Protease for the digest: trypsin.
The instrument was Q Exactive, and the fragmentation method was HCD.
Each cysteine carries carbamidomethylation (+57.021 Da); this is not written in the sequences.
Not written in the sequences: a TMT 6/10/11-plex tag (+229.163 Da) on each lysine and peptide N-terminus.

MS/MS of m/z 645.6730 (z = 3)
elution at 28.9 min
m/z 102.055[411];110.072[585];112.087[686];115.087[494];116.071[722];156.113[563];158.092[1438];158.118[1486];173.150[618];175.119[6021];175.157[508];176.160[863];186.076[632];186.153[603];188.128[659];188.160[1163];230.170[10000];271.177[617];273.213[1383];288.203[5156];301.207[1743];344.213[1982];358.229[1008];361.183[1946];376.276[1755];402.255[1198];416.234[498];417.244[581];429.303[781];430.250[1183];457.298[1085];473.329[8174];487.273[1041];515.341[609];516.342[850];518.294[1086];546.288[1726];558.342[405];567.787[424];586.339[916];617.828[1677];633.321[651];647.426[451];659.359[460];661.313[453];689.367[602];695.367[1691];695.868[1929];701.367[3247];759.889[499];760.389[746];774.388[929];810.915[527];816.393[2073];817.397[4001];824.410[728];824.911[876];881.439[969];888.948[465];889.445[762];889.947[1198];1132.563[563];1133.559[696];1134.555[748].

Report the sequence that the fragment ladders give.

Precursor (3+) at m/z 645.6730: neutral mass 1933.997 Da.

Stepping through the y ions from the C-terminus, beginning from water plus a proton (19.018):
y1 175.119: +156.101 = R
y2 288.203: +113.084 = L/I
y3 417.244: +129.041 = E
y4 546.288: +129.044 = E
y5 661.313: +115.025 = D
From the last y ion to the intact peptide (MH+): 1273.69 = an unassigned stretch

b series, read from the N-terminus, starting from a proton (1.007):
b1 301.207: +300.200 = A with the terminal +229.16
b2 430.250: +129.043 = E
b3 487.273: +57.023 = G
b4 586.339: +99.066 = V
b5 701.367: +115.028 = maybe D

Joining the ladders at b 701.367 and y 661.313: 573.33 = an unassigned stretch

Sequence with mass gaps: AEGV[gap 115.028][gap 573.33]DEELR. Each L may be isoleucine.

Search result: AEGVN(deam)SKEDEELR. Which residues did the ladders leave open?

The gap of 115.028 is N(deam), calculated 115.027.
The gap of 573.33 is SK(tmt)E, calculated 573.333.
Calculated mass 1934.000 Da; observed 1933.997 Da.

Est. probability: 99%
Identified fragments: 102.055 = E immonium, 112.087 = R-NH3 immonium, 158.092 = y1-NH3, 175.119 = y1, 230.170 = intact tag, 271.177 = y2-NH3, 273.213 = a1, 288.203 = y2, 301.207 = b1, 402.255 = a2, 417.244 = y3, 430.250 = b2, 487.273 = b3, 546.288 = y4, 558.342 = a4, 586.339 = b4, 617.828 = y8 2+, 661.313 = y5, 689.367 = internal N(deam)SKE, 695.367 = b9 2+, 695.868 = b9 2+ iso1, 701.367 = b5, 759.889 = b10 2+, 760.389 = b10 2+ iso1, 824.410 = b11 2+, 824.911 = b11 2+ iso1